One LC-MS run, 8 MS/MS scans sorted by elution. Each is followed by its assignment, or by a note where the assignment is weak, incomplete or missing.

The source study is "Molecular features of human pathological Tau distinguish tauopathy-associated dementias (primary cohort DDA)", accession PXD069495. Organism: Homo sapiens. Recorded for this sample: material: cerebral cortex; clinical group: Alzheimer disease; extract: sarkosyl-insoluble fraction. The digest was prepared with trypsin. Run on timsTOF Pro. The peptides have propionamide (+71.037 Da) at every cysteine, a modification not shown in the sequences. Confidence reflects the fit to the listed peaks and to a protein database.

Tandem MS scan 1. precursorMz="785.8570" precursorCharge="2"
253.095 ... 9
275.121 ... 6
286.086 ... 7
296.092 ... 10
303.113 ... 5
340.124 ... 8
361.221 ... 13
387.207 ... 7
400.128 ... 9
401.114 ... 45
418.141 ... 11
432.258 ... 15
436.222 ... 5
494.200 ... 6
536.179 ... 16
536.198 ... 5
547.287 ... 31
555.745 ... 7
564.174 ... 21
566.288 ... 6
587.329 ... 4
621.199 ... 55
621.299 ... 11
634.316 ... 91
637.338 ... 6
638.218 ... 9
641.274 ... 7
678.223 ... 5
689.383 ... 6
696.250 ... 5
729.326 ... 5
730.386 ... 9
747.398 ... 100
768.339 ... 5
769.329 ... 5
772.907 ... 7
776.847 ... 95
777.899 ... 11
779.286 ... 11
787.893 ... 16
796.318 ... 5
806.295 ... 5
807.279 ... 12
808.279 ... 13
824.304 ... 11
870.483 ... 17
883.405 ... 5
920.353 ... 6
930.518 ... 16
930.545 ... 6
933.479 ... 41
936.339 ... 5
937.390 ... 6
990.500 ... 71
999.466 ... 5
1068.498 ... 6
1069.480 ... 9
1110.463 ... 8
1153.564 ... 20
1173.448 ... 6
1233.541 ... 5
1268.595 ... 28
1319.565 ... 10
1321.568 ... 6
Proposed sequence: QCDYGWLSDASVR [high, 99%]
Assigned peaks:
253.095 ... 9 [n/a]
275.121 ... 6 [a2]
286.086 ... 7 [b2-NH3]
296.092 ... 10 [n/a]
303.113 ... 5 [b2]
340.124 ... 8 [n/a]
361.221 ... 13 [y3]
387.207 ... 7 [int. WLS]
400.128 ... 9 [b3-H2O]
401.114 ... 45 [b3-NH3]
418.141 ... 11 [b3]
432.258 ... 15 [y4]
436.222 ... 5 [n/a]
494.200 ... 6 [n/a]
536.179 ... 16 [n/a]
536.198 ... 5 [n/a]
547.287 ... 31 [y5]
555.745 ... 7 [n/a]
564.174 ... 21 [b4-NH3]
566.288 ... 6 [n/a]
587.329 ... 4 [n/a]
621.199 ... 55 [b5-NH3]
621.299 ... 11 [n/a]
634.316 ... 91 [y6]
637.338 ... 6 [n/a]
638.218 ... 9 [b5]
641.274 ... 7 [n/a]
678.223 ... 5 [n/a]
689.383 ... 6 [n/a]
696.250 ... 5 [n/a]
729.326 ... 5 [n/a]
730.386 ... 9 [n/a]
747.398 ... 100 [y7]
768.339 ... 5 [n/a]
769.329 ... 5 [n/a]
772.907 ... 7 [n/a]
776.847 ... 95 [precursor-H2O++]
777.899 ... 11 [n/a]
779.286 ... 11 [n/a]
787.893 ... 16 [n/a]
796.318 ... 5 [n/a]
806.295 ... 5 [b6-H2O]
807.279 ... 12 [b6-NH3]
808.279 ... 13 [n/a]
824.304 ... 11 [b6]
870.483 ... 17 [n/a]
883.405 ... 5 [n/a]
920.353 ... 6 [b7-NH3]
930.518 ... 16 [n/a]
930.545 ... 6 [n/a]
933.479 ... 41 [y8]
936.339 ... 5 [n/a]
937.390 ... 6 [b7]
990.500 ... 71 [y9]
999.466 ... 5 [n/a]
1068.498 ... 6 [n/a]
1069.480 ... 9 [n/a]
1110.463 ... 8 [n/a]
1153.564 ... 20 [y10]
1173.448 ... 6 [n/a]
1233.541 ... 5 [n/a]
1268.595 ... 28 [y11]
1319.565 ... 10 [n/a]
1321.568 ... 6 [n/a]

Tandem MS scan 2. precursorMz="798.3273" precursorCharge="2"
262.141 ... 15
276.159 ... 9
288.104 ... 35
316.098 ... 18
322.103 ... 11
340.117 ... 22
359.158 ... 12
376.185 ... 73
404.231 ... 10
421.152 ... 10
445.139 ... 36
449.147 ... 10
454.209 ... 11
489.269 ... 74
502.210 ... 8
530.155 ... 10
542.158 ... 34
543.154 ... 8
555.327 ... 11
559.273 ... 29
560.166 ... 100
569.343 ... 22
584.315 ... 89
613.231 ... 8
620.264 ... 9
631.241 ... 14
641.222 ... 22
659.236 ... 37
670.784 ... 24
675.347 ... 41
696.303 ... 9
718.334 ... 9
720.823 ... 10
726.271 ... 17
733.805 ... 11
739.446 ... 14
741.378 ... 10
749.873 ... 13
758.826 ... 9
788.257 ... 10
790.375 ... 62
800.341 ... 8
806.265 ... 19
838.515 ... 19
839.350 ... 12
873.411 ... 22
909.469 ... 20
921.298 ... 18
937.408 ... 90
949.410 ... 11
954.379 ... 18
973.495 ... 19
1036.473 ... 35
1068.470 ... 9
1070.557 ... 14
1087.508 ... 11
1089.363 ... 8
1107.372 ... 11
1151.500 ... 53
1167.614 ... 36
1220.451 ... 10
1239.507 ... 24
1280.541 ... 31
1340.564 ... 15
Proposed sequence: no peptide assigned

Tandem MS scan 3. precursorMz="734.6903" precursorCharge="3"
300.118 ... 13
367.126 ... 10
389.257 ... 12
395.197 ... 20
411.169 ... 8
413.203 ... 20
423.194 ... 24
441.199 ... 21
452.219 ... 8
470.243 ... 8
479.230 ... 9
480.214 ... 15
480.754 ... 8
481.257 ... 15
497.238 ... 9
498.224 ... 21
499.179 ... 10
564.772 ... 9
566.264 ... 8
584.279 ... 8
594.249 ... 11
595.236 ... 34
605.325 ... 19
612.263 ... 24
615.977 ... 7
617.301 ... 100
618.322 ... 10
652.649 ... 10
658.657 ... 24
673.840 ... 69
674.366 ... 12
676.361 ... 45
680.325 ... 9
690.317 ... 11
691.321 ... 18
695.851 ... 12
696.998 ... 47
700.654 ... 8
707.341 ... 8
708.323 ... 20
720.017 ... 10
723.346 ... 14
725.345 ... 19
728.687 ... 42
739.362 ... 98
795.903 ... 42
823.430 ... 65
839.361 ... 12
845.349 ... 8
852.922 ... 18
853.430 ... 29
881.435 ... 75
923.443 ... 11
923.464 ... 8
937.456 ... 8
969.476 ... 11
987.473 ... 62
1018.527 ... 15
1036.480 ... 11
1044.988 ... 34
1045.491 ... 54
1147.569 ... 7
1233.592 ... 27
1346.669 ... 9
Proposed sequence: LDET(-h2o)GNLMISEGHFASETIR [low, 55%]; alternatively LDE(-h2o)TGNLMISEGHFASETIR [very low, 30%]
Assigned peaks for the leading candidate:
300.118 ... 13 [n/a]
367.126 ... 10 [n/a]
389.257 ... 12 [y3]
395.197 ... 20 [n/a]
411.169 ... 8 [n/a]
413.203 ... 20 [a4]
423.194 ... 24 [b4-H2O]
441.199 ... 21 [b4]
452.219 ... 8 [n/a]
470.243 ... 8 [n/a]
479.230 ... 9 [n/a]
480.214 ... 15 [b5-H2O]
480.754 ... 8 [y8++]
481.257 ... 15 [n/a]
497.238 ... 9 [n/a]
498.224 ... 21 [b5]
499.179 ... 10 [n/a]
564.772 ... 9 [y10-H2O++]
566.264 ... 8 [n/a]
584.279 ... 8 [n/a]
594.249 ... 11 [b6-H2O]
595.236 ... 34 [b6-NH3]
605.325 ... 19 [y5]
612.263 ... 24 [b6]
615.977 ... 7 [n/a]
617.301 ... 100 [y11++]
618.322 ... 10 [n/a]
652.649 ... 10 [n/a]
658.657 ... 24 [y18+++]
673.840 ... 69 [y12++]
674.366 ... 12 [n/a]
676.361 ... 45 [y6]
680.325 ... 9 [n/a]
690.317 ... 11 [b13++]
691.321 ... 18 [n/a]
695.851 ... 12 [n/a]
696.998 ... 47 [y19+++]
700.654 ... 8 [n/a]
707.341 ... 8 [b7-H2O]
708.323 ... 20 [b7-NH3]
720.017 ... 10 [n/a]
723.346 ... 14 [n/a]
725.345 ... 19 [b7]
728.687 ... 42 [precursor-H2O+++]
739.362 ... 98 [y13++]
795.903 ... 42 [y14++]
823.430 ... 65 [y7]
839.361 ... 12 [b8-NH3]
845.349 ... 8 [n/a]
852.922 ... 18 [y15++]
853.430 ... 29 [y15++ iso1]
881.435 ... 75 [y16++]
923.443 ... 11 [n/a]
923.464 ... 8 [n/a]
937.456 ... 8 [n/a]
969.476 ... 11 [b9]
987.473 ... 62 [y18++]
1018.527 ... 15 [n/a]
1036.480 ... 11 [y19-NH3++]
1044.988 ... 34 [y19++]
1045.491 ... 54 [y19++ iso1]
1147.569 ... 7 [n/a]
1233.592 ... 27 [y11]
1346.669 ... 9 [y12]

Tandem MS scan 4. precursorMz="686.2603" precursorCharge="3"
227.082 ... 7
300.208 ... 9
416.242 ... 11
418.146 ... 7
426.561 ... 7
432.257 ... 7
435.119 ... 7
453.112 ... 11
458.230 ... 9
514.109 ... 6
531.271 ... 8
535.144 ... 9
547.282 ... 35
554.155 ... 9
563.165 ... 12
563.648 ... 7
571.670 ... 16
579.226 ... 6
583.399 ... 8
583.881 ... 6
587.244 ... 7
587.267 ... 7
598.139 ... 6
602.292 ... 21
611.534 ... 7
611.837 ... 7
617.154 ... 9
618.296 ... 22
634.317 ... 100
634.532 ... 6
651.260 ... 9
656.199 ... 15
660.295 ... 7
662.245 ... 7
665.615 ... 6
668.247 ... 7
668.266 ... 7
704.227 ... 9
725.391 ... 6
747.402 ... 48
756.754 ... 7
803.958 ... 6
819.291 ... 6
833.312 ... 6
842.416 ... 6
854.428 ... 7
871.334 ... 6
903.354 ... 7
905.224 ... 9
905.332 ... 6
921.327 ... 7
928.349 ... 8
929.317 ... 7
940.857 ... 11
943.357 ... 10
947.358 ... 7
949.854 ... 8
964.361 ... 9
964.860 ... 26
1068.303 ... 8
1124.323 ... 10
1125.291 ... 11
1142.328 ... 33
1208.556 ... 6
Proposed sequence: NGFDQCDYGWLSDASVR, carrying an iron(III) ion in place of three protons (+52.911 Da) at an undetermined site [low, 40%]
Assigned peaks:
227.082 ... 7 [n/a]
300.208 ... 9 [n/a]
416.242 ... 11 [n/a]
418.146 ... 7 [n/a]
426.561 ... 7 [n/a]
432.257 ... 7 [y4]
435.119 ... 7 [n/a]
453.112 ... 11 [n/a]
458.230 ... 9 [n/a]
514.109 ... 6 [n/a]
531.271 ... 8 [n/a]
535.144 ... 9 [n/a]
547.282 ... 35 [y5]
554.155 ... 9 [n/a]
563.165 ... 12 [n/a]
563.648 ... 7 [n/a]
571.670 ... 16 [n/a]
579.226 ... 6 [n/a]
583.399 ... 8 [n/a]
583.881 ... 6 [n/a]
587.244 ... 7 [n/a]
587.267 ... 7 [n/a]
598.139 ... 6 [n/a]
602.292 ... 21 [n/a]
611.534 ... 7 [n/a]
611.837 ... 7 [n/a]
617.154 ... 9 [n/a]
618.296 ... 22 [n/a]
634.317 ... 100 [y6]
634.532 ... 6 [n/a]
651.260 ... 9 [n/a]
656.199 ... 15 [n/a]
660.295 ... 7 [n/a]
662.245 ... 7 [n/a]
665.615 ... 6 [n/a]
668.247 ... 7 [n/a]
668.266 ... 7 [n/a]
704.227 ... 9 [n/a]
725.391 ... 6 [n/a]
747.402 ... 48 [y7]
756.754 ... 7 [n/a]
803.958 ... 6 [n/a]
819.291 ... 6 [n/a]
833.312 ... 6 [n/a]
842.416 ... 6 [n/a]
854.428 ... 7 [n/a]
871.334 ... 6 [n/a]
903.354 ... 7 [n/a]
905.224 ... 9 [n/a]
905.332 ... 6 [n/a]
921.327 ... 7 [n/a]
928.349 ... 8 [n/a]
929.317 ... 7 [n/a]
940.857 ... 11 [n/a]
943.357 ... 10 [y15++]
947.358 ... 7 [n/a]
949.854 ... 8 [n/a]
964.361 ... 9 [n/a]
964.860 ... 26 [n/a]
1068.303 ... 8 [n/a]
1124.323 ... 10 [n/a]
1125.291 ... 11 [n/a]
1142.328 ... 33 [n/a]
1208.556 ... 6 [n/a]

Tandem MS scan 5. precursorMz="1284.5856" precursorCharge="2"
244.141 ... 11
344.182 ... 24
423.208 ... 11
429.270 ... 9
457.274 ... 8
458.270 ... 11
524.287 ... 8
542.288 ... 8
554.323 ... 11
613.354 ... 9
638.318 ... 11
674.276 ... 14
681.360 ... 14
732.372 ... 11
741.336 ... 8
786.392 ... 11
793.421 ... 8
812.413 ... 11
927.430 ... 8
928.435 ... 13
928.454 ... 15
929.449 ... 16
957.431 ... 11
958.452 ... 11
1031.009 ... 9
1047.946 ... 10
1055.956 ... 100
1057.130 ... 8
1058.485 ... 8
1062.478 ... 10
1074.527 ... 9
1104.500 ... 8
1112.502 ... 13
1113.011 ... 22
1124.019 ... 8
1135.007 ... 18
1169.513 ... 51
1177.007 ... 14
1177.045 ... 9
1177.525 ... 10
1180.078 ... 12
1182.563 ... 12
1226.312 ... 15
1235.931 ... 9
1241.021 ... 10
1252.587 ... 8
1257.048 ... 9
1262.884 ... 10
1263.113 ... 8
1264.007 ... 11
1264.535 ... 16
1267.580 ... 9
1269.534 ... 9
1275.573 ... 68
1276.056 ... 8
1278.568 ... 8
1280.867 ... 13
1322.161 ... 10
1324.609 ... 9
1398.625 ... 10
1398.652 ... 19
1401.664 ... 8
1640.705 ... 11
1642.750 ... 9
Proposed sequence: TLEIPGNSDPNM(ox)IPDGDFNSYVR selected as M+1 [medium, 80%]
Assigned peaks:
244.141 ... 11 [n/a]
344.182 ... 24 [b3]
423.208 ... 11 [n/a]
429.270 ... 9 [a4]
457.274 ... 8 [b4]
458.270 ... 11 [n/a]
524.287 ... 8 [y4]
542.288 ... 8 [n/a]
554.323 ... 11 [b5]
613.354 ... 9 [n/a]
638.318 ... 11 [y5]
674.276 ... 14 [n/a]
681.360 ... 14 [n/a]
732.372 ... 11 [n/a]
741.336 ... 8 [n/a]
786.392 ... 11 [n/a]
793.421 ... 8 [n/a]
812.413 ... 11 [b8]
927.430 ... 8 [b9]
928.435 ... 13 [b9 iso1]
928.454 ... 15 [n/a]
929.449 ... 16 [n/a]
957.431 ... 11 [y8]
958.452 ... 11 [n/a]
1031.009 ... 9 [n/a]
1047.946 ... 10 [n/a]
1055.956 ... 100 [y19++]
1057.130 ... 8 [n/a]
1058.485 ... 8 [n/a]
1062.478 ... 10 [n/a]
1074.527 ... 9 [n/a]
1104.500 ... 8 [n/a]
1112.502 ... 13 [y20++]
1113.011 ... 22 [y20++ iso1]
1124.019 ... 8 [n/a]
1135.007 ... 18 [n/a]
1169.513 ... 51 [y10]
1177.007 ... 14 [y21++]
1177.045 ... 9 [n/a]
1177.525 ... 10 [n/a]
1180.078 ... 12 [n/a]
1182.563 ... 12 [n/a]
1226.312 ... 15 [n/a]
1235.931 ... 9 [n/a]
1241.021 ... 10 [n/a]
1252.587 ... 8 [n/a]
1257.048 ... 9 [n/a]
1262.884 ... 10 [n/a]
1263.113 ... 8 [n/a]
1264.007 ... 11 [n/a]
1264.535 ... 16 [n/a]
1267.580 ... 9 [b12-H2O]
1269.534 ... 9 [n/a]
1275.573 ... 68 [precursor-NH3++]
1276.056 ... 8 [n/a]
1278.568 ... 8 [n/a]
1280.867 ... 13 [n/a]
1322.161 ... 10 [n/a]
1324.609 ... 9 [n/a]
1398.625 ... 10 [n/a]
1398.652 ... 19 [b13]
1401.664 ... 8 [n/a]
1640.705 ... 11 [y14]
1642.750 ... 9 [n/a]

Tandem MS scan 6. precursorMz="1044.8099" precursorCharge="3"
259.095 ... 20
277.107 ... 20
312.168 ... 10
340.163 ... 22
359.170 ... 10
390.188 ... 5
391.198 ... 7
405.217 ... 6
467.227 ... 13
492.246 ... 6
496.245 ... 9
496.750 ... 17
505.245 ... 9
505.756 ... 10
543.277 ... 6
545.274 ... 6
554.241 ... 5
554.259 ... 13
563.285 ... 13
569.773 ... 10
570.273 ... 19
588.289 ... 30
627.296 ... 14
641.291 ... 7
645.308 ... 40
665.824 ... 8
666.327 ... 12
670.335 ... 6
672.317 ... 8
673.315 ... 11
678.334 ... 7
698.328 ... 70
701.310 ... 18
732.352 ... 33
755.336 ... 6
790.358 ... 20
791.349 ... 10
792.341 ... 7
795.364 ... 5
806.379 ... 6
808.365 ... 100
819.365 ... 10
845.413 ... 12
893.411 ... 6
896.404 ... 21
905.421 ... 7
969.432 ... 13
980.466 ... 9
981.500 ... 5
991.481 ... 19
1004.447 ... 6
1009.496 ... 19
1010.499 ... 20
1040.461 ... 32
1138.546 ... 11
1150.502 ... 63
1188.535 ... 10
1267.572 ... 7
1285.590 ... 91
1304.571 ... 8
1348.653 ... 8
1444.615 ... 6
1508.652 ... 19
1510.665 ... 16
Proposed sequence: LYQSAGGMPGGMPGGFPGGGAPPSGGASSGPTIEE [high, 99%]
Assigned peaks:
259.095 ... 20 [y2-H2O]
277.107 ... 20 [y2]
312.168 ... 10 [n/a]
340.163 ... 22 [int. PGGGA]
359.170 ... 10 [int. PGGF]
390.188 ... 5 [y3]
391.198 ... 7 [n/a]
405.217 ... 6 [b3]
467.227 ... 13 [int. PPSGGA]
492.246 ... 6 [b4]
496.245 ... 9 [n/a]
496.750 ... 17 [n/a]
505.245 ... 9 [n/a]
505.756 ... 10 [n/a]
543.277 ... 6 [n/a]
545.274 ... 6 [b5-H2O]
554.241 ... 5 [n/a]
554.259 ... 13 [n/a]
563.285 ... 13 [b5]
569.773 ... 10 [n/a]
570.273 ... 19 [y5-H2O]
588.289 ... 30 [y5]
627.296 ... 14 [y6-H2O]
641.291 ... 7 [n/a]
645.308 ... 40 [y6]
665.824 ... 8 [n/a]
666.327 ... 12 [n/a]
670.335 ... 6 [n/a]
672.317 ... 8 [n/a]
673.315 ... 11 [n/a]
678.334 ... 7 [n/a]
698.328 ... 70 [n/a]
701.310 ... 18 [n/a]
732.352 ... 33 [y7]
755.336 ... 6 [n/a]
790.358 ... 20 [b8-H2O]
791.349 ... 10 [b8-NH3]
792.341 ... 7 [n/a]
795.364 ... 5 [n/a]
806.379 ... 6 [n/a]
808.365 ... 100 [b8]
819.365 ... 10 [y8]
845.413 ... 12 [n/a]
893.411 ... 6 [n/a]
896.404 ... 21 [n/a]
905.421 ... 7 [b9]
969.432 ... 13 [n/a]
980.466 ... 9 [n/a]
981.500 ... 5 [n/a]
991.481 ... 19 [n/a]
1004.447 ... 6 [y11]
1009.496 ... 19 [n/a]
1010.499 ... 20 [n/a]
1040.461 ... 32 [n/a]
1138.546 ... 11 [n/a]
1150.502 ... 63 [b12]
1188.535 ... 10 [y13]
1267.572 ... 7 [y14-H2O]
1285.590 ... 91 [y14]
1304.571 ... 8 [b14]
1348.653 ... 8 [n/a]
1444.615 ... 6 [n/a]
1508.652 ... 19 [b16]
1510.665 ... 16 [n/a]

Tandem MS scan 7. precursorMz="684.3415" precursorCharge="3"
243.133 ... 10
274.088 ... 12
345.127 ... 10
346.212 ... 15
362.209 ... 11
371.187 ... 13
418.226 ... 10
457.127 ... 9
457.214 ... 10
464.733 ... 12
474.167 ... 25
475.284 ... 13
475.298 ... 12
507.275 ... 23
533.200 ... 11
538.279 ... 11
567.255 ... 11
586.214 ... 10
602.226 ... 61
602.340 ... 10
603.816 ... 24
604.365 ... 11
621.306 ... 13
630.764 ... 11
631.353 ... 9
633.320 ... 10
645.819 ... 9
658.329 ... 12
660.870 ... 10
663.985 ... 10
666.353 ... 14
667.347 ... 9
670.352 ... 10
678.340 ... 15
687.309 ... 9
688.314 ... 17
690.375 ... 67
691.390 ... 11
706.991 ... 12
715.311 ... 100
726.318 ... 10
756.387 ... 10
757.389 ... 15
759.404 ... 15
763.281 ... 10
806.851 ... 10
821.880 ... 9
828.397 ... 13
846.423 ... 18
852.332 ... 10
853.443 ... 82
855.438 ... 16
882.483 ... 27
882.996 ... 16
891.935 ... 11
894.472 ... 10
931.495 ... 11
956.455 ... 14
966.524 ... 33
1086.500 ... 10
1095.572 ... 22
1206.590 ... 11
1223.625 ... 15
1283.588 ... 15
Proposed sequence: (fo)-NMAEQIIQEIYSQIQSK [fairly high, 85%]
Assigned peaks:
243.133 ... 10 [int. EI]
274.088 ... 12 [b2]
345.127 ... 10 [b3]
346.212 ... 15 [n/a]
362.209 ... 11 [y3]
371.187 ... 13 [n/a]
418.226 ... 10 [y7-H2O++]
457.127 ... 9 [n/a]
457.214 ... 10 [n/a]
464.733 ... 12 [n/a]
474.167 ... 25 [b4]
475.284 ... 13 [y4]
475.298 ... 12 [n/a]
507.275 ... 23 [n/a]
533.200 ... 11 [n/a]
538.279 ... 11 [n/a]
567.255 ... 11 [n/a]
586.214 ... 10 [n/a]
602.226 ... 61 [b5]
602.340 ... 10 [n/a]
603.816 ... 24 [n/a]
604.365 ... 11 [n/a]
621.306 ... 13 [n/a]
630.764 ... 11 [n/a]
631.353 ... 9 [n/a]
633.320 ... 10 [n/a]
645.819 ... 9 [n/a]
658.329 ... 12 [n/a]
660.870 ... 10 [n/a]
663.985 ... 10 [n/a]
666.353 ... 14 [n/a]
667.347 ... 9 [n/a]
670.352 ... 10 [n/a]
678.340 ... 15 [precursor-H2O+++]
687.309 ... 9 [n/a]
688.314 ... 17 [n/a]
690.375 ... 67 [y6]
691.390 ... 11 [n/a]
706.991 ... 12 [n/a]
715.311 ... 100 [b6]
726.318 ... 10 [n/a]
756.387 ... 10 [n/a]
757.389 ... 15 [n/a]
759.404 ... 15 [n/a]
763.281 ... 10 [n/a]
806.851 ... 10 [n/a]
821.880 ... 9 [n/a]
828.397 ... 13 [b7]
846.423 ... 18 [n/a]
852.332 ... 10 [n/a]
853.443 ... 82 [y7]
855.438 ... 16 [n/a]
882.483 ... 27 [n/a]
882.996 ... 16 [n/a]
891.935 ... 11 [n/a]
894.472 ... 10 [n/a]
931.495 ... 11 [n/a]
956.455 ... 14 [b8]
966.524 ... 33 [y8]
1086.500 ... 10 [n/a]
1095.572 ... 22 [y9]
1206.590 ... 11 [y10-NH3]
1223.625 ... 15 [y10]
1283.588 ... 15 [n/a]

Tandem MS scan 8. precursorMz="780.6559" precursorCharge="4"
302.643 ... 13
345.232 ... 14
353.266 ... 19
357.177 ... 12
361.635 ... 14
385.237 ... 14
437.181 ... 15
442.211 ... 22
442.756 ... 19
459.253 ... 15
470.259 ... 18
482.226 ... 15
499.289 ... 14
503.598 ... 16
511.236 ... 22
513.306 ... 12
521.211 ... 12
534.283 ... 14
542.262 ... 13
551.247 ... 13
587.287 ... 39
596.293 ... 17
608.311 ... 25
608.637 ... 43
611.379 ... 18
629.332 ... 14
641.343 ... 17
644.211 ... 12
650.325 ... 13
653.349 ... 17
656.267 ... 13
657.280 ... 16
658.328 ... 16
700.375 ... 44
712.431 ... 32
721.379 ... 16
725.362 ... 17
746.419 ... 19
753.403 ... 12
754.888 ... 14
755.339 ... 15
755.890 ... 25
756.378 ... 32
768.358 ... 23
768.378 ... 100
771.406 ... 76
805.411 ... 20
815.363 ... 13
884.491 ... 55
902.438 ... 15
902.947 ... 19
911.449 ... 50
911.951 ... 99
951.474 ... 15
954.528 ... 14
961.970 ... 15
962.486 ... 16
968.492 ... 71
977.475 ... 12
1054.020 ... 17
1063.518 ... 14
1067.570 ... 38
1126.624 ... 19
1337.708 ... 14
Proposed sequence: MGVEAVIALLEATPDTPACVVSLN(deam)GNHAVR [fairly high, 90%]
Assigned peaks:
302.643 ... 13 [n/a]
345.232 ... 14 [n/a]
353.266 ... 19 [n/a]
357.177 ... 12 [int. GVEA]
361.635 ... 14 [n/a]
385.237 ... 14 [n/a]
437.181 ... 15 [n/a]
442.211 ... 22 [int. PACV]
442.756 ... 19 [n/a]
459.253 ... 15 [n/a]
470.259 ... 18 [n/a]
482.226 ... 15 [int. PDTPA]
499.289 ... 14 [n/a]
503.598 ... 16 [y14+++]
511.236 ... 22 [n/a]
513.306 ... 12 [n/a]
521.211 ... 12 [n/a]
534.283 ... 14 [y10++]
542.262 ... 13 [n/a]
551.247 ... 13 [n/a]
587.287 ... 39 [b6]
596.293 ... 17 [n/a]
608.311 ... 25 [n/a]
608.637 ... 43 [n/a]
611.379 ... 18 [n/a]
629.332 ... 14 [n/a]
641.343 ... 17 [n/a]
644.211 ... 12 [n/a]
650.325 ... 13 [n/a]
653.349 ... 17 [y6]
656.267 ... 13 [n/a]
657.280 ... 16 [n/a]
658.328 ... 16 [n/a]
700.375 ... 44 [b7]
712.431 ... 32 [n/a]
721.379 ... 16 [n/a]
725.362 ... 17 [n/a]
746.419 ... 19 [n/a]
753.403 ... 12 [b8-H2O]
754.888 ... 14 [y14++]
755.339 ... 15 [n/a]
755.890 ... 25 [n/a]
756.378 ... 32 [n/a]
768.358 ... 23 [n/a]
768.378 ... 100 [y7]
771.406 ... 76 [b8]
805.411 ... 20 [y15++]
815.363 ... 13 [n/a]
884.491 ... 55 [b9]
902.438 ... 15 [y17-H2O++]
902.947 ... 19 [y17-NH3++]
911.449 ... 50 [y17++]
911.951 ... 99 [y17++ iso1]
951.474 ... 15 [y9-NH3]
954.528 ... 14 [n/a]
961.970 ... 15 [y18++]
962.486 ... 16 [n/a]
968.492 ... 71 [y9]
977.475 ... 12 [n/a]
1054.020 ... 17 [n/a]
1063.518 ... 14 [n/a]
1067.570 ... 38 [y10]
1126.624 ... 19 [b11]
1337.708 ... 14 [n/a]